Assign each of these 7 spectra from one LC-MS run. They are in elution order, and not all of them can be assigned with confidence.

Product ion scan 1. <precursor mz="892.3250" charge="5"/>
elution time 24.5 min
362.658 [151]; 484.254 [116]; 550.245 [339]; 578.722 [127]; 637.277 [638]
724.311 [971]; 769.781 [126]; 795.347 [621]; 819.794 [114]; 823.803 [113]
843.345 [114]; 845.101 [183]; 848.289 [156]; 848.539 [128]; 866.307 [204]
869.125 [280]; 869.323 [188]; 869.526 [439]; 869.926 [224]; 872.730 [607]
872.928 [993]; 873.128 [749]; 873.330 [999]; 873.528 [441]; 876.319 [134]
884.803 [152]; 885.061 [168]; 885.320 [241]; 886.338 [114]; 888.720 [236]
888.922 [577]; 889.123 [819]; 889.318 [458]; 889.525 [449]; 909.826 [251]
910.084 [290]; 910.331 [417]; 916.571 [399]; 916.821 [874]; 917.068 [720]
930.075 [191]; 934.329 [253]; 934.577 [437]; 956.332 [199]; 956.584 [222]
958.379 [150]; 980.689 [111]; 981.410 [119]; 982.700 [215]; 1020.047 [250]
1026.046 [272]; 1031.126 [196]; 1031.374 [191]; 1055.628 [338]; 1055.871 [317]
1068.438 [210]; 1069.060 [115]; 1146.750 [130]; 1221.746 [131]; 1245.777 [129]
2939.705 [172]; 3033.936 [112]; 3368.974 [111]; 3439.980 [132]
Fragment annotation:
m/z 362.658: y7 2+
m/z 484.254: b4
m/z 550.245: y5
m/z 578.722: b10-H3PO4 2+
m/z 637.277: y6
m/z 724.311: y7
m/z 795.347: y8
m/z 843.345: b7
m/z 872.730: prec-H3PO4 5+
m/z 872.928: prec-H3PO4 5+ M+1
m/z 873.128: prec-H3PO4 5+ M+2
m/z 873.330: prec-H3PO4 5+ M+3
m/z 888.720: prec-H2O 5+
m/z 888.922: prec-NH3 5+
m/z 889.123: prec-NH3 5+ M+1
m/z 889.318: prec-NH3 5+ M+2
m/z 889.525: prec-NH3 5+ M+3
m/z 958.379: b8
m/z 981.410: y10
m/z 982.700: y26 3+
m/z 1068.438: y11
m/z 1221.746: b30 3+
Potential peptides:
- [-17.0265]-QKPFDEDDS[+79.9663]EEEDDNNHHC[+57.0215]DHNHEHSESGEASSSNDSK - fairly confident, 85%
Calculated mass: 4456.5865 Da | Cleavages seen: 10 of 37 | Source protein: Protein phosphatase 1 regulatory subunit INH3 (INH3, Q8S8F7) | Protein positions: 67-104 | Neutral mass: 4456.589 Da | Order not fixed by the main ion series: Q1-F4, D5-D7, S9-E12, D13-E27, G29-E30, S34-K38

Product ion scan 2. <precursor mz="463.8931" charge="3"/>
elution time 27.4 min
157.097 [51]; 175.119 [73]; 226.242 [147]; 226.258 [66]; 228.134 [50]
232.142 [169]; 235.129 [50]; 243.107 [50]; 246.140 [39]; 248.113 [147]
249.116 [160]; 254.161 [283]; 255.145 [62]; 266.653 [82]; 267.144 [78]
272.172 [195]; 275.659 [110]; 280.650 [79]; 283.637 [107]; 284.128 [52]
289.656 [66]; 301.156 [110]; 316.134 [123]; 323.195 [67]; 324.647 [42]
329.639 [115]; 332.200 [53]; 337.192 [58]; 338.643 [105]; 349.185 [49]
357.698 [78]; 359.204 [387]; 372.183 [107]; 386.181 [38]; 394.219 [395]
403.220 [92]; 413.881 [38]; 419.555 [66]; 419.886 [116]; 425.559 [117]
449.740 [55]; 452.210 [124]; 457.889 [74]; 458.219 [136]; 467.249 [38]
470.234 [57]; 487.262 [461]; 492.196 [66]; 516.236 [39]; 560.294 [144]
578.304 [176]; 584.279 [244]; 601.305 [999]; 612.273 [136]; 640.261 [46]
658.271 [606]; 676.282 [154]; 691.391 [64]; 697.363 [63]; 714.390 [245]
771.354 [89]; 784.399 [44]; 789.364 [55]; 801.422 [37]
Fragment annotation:
m/z 175.119: y1
m/z 228.134: int. LN
m/z 235.129: y4-H2O 2+
m/z 243.107: int. NQ
m/z 246.140: b5-H3PO4 2+
m/z 254.161: b2
m/z 255.145: y2-NH3
m/z 272.172: y2
m/z 289.656: b6-H3PO4 2+
m/z 301.156: y5 2+
m/z 329.639: b6-H2O 2+
m/z 338.643: b6 2+
m/z 349.185: y6-NH3 2+
m/z 357.698: y6 2+
m/z 359.204: y3
m/z 386.181: b7-H2O 2+
m/z 394.219: b4-H3PO4
m/z 403.220: b8-H3PO4 2+
m/z 449.740: y8 2+
m/z 452.210: b8 2+
m/z 457.889: prec-H2O 3+
m/z 458.219: prec-NH3 3+
m/z 467.249: b9-H3PO4 2+
m/z 470.234: y4-NH3
m/z 487.262: y4
m/z 492.196: b4
m/z 516.236: b9 2+
m/z 578.304: b6-H3PO4
m/z 584.279: y5-NH3
m/z 601.305: y5
m/z 658.271: b6-H2O
m/z 676.282: b6
m/z 691.391: b7-H3PO4
m/z 697.363: y6-NH3
m/z 714.390: y6
m/z 771.354: b7-H2O
m/z 784.399: y7-NH3
m/z 789.364: b7
m/z 801.422: y7
Potential peptides:
- RPGT[+79.9663]PSLNQSPR - confident, 99%
Calculated mass: 1388.6562 Da | Cleavages seen: 9 of 11 | Neutral mass: 1388.657 Da | Order not fixed by the main ion series: R1-P2, G3-T4

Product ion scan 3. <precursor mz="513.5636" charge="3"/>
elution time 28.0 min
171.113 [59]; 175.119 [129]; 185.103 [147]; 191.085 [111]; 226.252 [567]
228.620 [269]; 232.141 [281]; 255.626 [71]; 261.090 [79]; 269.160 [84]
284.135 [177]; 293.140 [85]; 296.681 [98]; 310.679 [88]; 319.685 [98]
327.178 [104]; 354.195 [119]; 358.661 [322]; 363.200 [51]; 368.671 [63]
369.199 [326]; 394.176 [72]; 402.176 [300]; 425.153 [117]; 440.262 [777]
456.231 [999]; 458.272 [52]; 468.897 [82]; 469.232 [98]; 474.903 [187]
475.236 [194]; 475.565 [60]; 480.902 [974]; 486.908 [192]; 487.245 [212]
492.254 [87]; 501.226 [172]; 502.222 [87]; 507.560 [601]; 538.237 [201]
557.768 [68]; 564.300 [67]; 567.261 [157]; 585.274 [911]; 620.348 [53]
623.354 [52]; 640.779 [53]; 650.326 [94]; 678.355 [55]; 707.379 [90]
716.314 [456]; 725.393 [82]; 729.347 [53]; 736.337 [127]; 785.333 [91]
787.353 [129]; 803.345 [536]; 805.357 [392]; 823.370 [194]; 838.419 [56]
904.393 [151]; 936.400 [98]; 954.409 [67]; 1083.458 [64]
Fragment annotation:
m/z 175.119: y1
m/z 185.103: y3 2+
m/z 228.620: y4 2+
m/z 232.141: y2
m/z 261.090: int. ME
m/z 269.160: b5-H3PO4 2+
m/z 284.135: y5-H2O 2+
m/z 293.140: y5 2+
m/z 319.685: b6-H3PO4 2+
m/z 327.178: b3-H3PO4
m/z 358.661: y6 2+
m/z 363.200: b7-H3PO4 2+
m/z 368.671: b6 2+
m/z 369.199: y3
m/z 402.176: y7 2+
m/z 425.153: b3
m/z 440.262: b4-H3PO4
m/z 456.231: y4
m/z 480.902: prec-H3PO4 3+
m/z 501.226: y9 2+
m/z 507.560: prec-H2O 3+
m/z 538.237: b4
m/z 557.768: y10 2+
m/z 567.261: y5-H2O
m/z 585.274: y5
m/z 716.314: y6
m/z 725.393: b7-H3PO4
m/z 736.337: b6
m/z 785.333: y7-H2O
m/z 803.345: y7
m/z 805.357: b7-H2O
m/z 823.370: b7
m/z 904.393: y8
m/z 936.400: b8-H2O
m/z 954.409: b8
m/z 1083.458: b9
Potential peptides:
- S[+79.9663]RTLPTSMESHGR - tentative, 50%
- SRT[+79.9663]LPTSMESHGR - tentative, 45%
The doubt is over which residue is modified.
Neutral mass: 1537.669 Da

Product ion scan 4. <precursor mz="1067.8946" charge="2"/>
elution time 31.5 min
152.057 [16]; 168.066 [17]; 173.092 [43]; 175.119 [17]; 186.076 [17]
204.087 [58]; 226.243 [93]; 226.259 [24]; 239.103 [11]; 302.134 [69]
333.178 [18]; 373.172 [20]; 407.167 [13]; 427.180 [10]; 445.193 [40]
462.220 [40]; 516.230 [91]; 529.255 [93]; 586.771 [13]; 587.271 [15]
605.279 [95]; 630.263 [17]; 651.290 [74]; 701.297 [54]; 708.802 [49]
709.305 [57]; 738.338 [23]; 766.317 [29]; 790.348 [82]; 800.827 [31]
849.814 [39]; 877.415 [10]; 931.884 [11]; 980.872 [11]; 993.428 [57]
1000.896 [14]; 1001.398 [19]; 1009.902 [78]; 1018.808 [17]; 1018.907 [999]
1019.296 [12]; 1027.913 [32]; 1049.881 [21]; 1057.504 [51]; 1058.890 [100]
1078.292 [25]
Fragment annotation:
m/z 175.119: y1
m/z 529.255: y10 2+
m/z 586.771: y11 2+
m/z 587.271: y11 2+ M+1
m/z 651.290: y12 2+
m/z 708.802: y13 2+
m/z 709.305: y13 2+ M+1
m/z 738.338: y8
m/z 766.317: y14 2+
m/z 800.827: y15-H3PO4 2+
m/z 849.814: y15 2+
m/z 877.415: y9-NH3
m/z 931.884: y17-H3PO4 2+
m/z 980.872: y17 2+
m/z 1018.907: prec-H3PO4 2+
m/z 1057.504: y10
m/z 1058.890: prec-H2O 2+
m/z 1078.292: b9
Potential peptides:
- SSFDS[+79.9663]DDEDYRGSSSSASR - confident, 99%
Calculated mass: 2133.7760 Da | Cleavages seen: 9 of 18 | Neutral mass: 2133.775 Da | Order not fixed by the main ion series: F3-D4, Y10-R11, G12-S18

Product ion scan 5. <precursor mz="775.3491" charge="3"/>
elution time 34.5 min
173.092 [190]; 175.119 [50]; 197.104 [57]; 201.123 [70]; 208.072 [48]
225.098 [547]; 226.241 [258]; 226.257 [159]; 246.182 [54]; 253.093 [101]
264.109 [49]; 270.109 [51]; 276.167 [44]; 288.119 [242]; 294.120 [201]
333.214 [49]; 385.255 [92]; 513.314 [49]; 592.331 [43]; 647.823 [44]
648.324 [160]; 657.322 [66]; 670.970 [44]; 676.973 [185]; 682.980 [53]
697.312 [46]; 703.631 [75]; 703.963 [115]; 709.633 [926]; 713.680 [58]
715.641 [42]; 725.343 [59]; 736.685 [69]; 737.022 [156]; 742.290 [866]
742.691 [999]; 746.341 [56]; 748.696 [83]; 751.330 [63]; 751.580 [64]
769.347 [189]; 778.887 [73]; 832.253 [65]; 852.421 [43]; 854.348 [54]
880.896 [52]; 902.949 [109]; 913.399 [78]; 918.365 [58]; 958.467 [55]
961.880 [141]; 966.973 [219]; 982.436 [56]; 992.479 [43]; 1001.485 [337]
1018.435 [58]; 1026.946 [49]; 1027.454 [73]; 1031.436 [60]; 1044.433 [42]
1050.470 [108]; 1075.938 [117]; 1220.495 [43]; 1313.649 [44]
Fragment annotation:
m/z 197.104: a2
m/z 225.098: b2
m/z 246.182: y2
m/z 294.120: b3-H3PO4
m/z 333.214: y3
m/z 592.331: y6
m/z 657.322: y13 2+
m/z 742.691: prec-H3PO4 3+
m/z 746.341: y20 3+
m/z 769.347: prec-H2O 3+
m/z 778.887: y15 2+
m/z 852.421: y16 2+
m/z 902.949: y17 2+
m/z 958.467: y18-NH3 2+
m/z 966.973: y18 2+
m/z 1001.485: y19-H3PO4 2+
m/z 1050.470: y19 2+
Potential peptides:
- SHS[+79.9663]QTFSRPLGHSDDTSASVK - fairly confident, 90%
Calculated mass: 2323.0230 Da | Cleavages seen: 10 of 20 | Neutral mass: 2323.025 Da | Order not fixed by the main ion series: S7-R8, P9-D15, T16-A18, V20-K21

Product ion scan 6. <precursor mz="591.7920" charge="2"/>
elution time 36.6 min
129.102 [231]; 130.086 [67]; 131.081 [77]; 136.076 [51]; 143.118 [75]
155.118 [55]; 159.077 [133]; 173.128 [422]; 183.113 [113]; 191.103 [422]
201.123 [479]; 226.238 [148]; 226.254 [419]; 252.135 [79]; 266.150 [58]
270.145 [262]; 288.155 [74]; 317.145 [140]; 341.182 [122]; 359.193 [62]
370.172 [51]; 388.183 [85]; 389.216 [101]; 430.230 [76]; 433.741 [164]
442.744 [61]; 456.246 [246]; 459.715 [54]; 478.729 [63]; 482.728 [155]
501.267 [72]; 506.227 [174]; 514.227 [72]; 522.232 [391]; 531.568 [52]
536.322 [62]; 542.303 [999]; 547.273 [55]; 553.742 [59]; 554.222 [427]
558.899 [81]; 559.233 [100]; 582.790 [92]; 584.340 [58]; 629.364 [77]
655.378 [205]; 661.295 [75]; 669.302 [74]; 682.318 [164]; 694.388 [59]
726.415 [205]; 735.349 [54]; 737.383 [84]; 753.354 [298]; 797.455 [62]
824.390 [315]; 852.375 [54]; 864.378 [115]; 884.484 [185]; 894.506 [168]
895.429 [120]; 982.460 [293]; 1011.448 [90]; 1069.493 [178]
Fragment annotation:
m/z 131.081: int. SA-CO
m/z 159.077: int. SA
m/z 173.128: a2
m/z 183.113: b2-H2O
m/z 191.103: y2
m/z 201.123: b2
m/z 270.145: b3-H2O
m/z 288.155: b3
m/z 317.145: int. SSAA
m/z 341.182: b4-H2O
m/z 359.193: b4
m/z 430.230: b5
m/z 442.744: y10-H3PO4 2+
m/z 456.246: y5-H3PO4
m/z 482.728: y10-H2O 2+
m/z 501.267: b6
m/z 547.273: b11 2+
m/z 554.222: y5
m/z 582.790: prec-H2O 2+
m/z 584.340: y6-H3PO4
m/z 629.364: b7
m/z 655.378: y7-H3PO4
m/z 682.318: y6
m/z 726.415: b8
m/z 735.349: y7-H2O
m/z 753.354: y7
m/z 797.455: y9-H3PO4
m/z 824.390: y8
m/z 884.484: y10-H3PO4
m/z 894.506: b10-H3PO4
m/z 895.429: y9
m/z 982.460: y10
m/z 1069.493: y11
Potential peptides:
- LSSAAAKPS[+79.9663]VTA - confident, 98%
Calculated mass: 1181.5693 Da | Cleavages seen: 10 of 11 | Neutral mass: 1181.569 Da | Order not fixed by the main ion series: S9-V10

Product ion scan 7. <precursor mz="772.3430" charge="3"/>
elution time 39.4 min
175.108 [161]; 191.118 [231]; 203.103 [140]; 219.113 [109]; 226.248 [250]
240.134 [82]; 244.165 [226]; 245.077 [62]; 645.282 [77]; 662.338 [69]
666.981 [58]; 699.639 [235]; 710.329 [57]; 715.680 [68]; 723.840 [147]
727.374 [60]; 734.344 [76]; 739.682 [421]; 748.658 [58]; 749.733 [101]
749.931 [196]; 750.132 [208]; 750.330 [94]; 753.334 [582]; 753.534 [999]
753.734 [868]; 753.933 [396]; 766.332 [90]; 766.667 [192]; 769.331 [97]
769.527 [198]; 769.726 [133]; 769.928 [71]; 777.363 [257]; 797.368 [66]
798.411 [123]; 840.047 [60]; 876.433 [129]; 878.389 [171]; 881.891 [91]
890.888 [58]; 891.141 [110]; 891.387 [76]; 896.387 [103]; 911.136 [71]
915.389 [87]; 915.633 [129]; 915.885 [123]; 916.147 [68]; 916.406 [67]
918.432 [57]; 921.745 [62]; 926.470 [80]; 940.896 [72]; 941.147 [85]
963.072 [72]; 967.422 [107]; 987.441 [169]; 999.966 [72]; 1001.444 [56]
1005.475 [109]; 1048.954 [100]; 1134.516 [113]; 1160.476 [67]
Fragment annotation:
m/z 191.118: a2
m/z 219.113: b2
m/z 244.165: y2
m/z 645.282: y17 3+
m/z 699.639: y18 3+
m/z 727.374: y6-H3PO4
m/z 739.682: prec-H3PO4 3+
m/z 748.658: y19 3+
m/z 766.332: prec-H2O 3+
m/z 766.667: prec-NH3 3+
m/z 798.411: y7-H3PO4
m/z 881.891: y15 2+
m/z 896.387: y7
m/z 918.432: y17-H3PO4 2+
m/z 926.470: y8-H3PO4
m/z 967.422: y17 2+
m/z 987.441: b18-H3PO4 2+
m/z 999.966: y18-H3PO4 2+
m/z 1048.954: y18 2+
m/z 1160.476: b11-H2O
Potential peptides:
- AFYGNHEANSSLQAEERS[+79.9663]PK - fairly confident, 90%
Calculated mass: 2314.0016 Da | Cleavages seen: 6 of 19 | Neutral mass: 2314.007 Da | Order not fixed by the main ion series: G4-N5, H6-Q13, A14-S18, P19-K20

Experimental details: Sampled organism(s): Arabidopsis thaliana. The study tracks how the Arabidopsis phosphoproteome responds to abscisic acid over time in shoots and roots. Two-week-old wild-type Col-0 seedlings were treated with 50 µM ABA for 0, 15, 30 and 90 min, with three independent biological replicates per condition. Sample details: strain: Col-0; genotype: wild type; material: root; treatment: abscisic acid (ABA); dose: 50 µM; time: 0 min; extract: phosphopeptide enrichment (HAMMOC). Digestion was done with trypsin. Acquired on Q Exactive with HCD.